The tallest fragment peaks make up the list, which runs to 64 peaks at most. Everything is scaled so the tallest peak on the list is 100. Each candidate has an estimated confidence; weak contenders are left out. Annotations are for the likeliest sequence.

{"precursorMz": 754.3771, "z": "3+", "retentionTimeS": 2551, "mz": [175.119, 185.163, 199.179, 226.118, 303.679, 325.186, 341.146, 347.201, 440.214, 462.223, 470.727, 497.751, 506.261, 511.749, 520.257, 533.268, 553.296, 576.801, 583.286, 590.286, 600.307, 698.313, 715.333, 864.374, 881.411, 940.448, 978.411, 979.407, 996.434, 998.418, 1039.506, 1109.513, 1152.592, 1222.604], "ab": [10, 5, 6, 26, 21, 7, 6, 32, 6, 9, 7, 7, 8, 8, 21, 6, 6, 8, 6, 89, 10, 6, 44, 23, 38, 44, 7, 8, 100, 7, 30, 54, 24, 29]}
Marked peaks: 175.12 -> y_1 +R; 347.20 -> y_3 +TA; 462.22 -> y_4 +D; 533.27 -> y_5 +A; 590.29 -> y_6 +G; 881.41 -> y_8 +QY; 996.43 -> y_9 +D; 1109.51 -> y_10 +I; 1222.60 -> y_11 +L; 600.31 -> b_6; 715.33 -> b_7 +D; 940.45 -> b_9 +PQ; 470.73 -> b_9²⁺; 1039.51 -> b_10 +V; 520.26 -> b_10²⁺; 1152.59 -> b_11 +L; 576.80 -> b_11²⁺; 864.37 -> y_8-NH3; 978.41 -> y_9-H2O; 979.41 -> y_9-NH3; 583.29 -> b_6-NH3; 698.31 -> b_7-NH3; 511.75 -> b_10-NH3²⁺; 226.12 -> PQ internal; 325.19 -> PQV internal; 341.15 -> DPQ internal; 440.21 -> VDPQ internal
Rank 1: SKNNGVDPQVLIDQYGADTAR, probability 99%
Mods: none
Chemical formula: C95H153N29O35
Mass error: +0.5 ppm
Share of listed intensity explained: 92%
Bonds covered: 12 of 20

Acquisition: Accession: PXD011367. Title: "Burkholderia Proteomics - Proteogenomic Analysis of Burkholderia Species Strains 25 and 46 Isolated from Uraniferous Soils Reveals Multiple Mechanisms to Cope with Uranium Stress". Species sampled: Burkholderia sp. H5.7(2011). Experimental condition: strain: SRS-46; genome: SAMN08567954; material: cells; treatment: untreated (no uranium); dose: 0 µM uranium; time: 1 day; medium: 4 M medium with 0.04% yeast extract. The peptides come from proteins digested with trypsin. The instrument used was Q Exactive.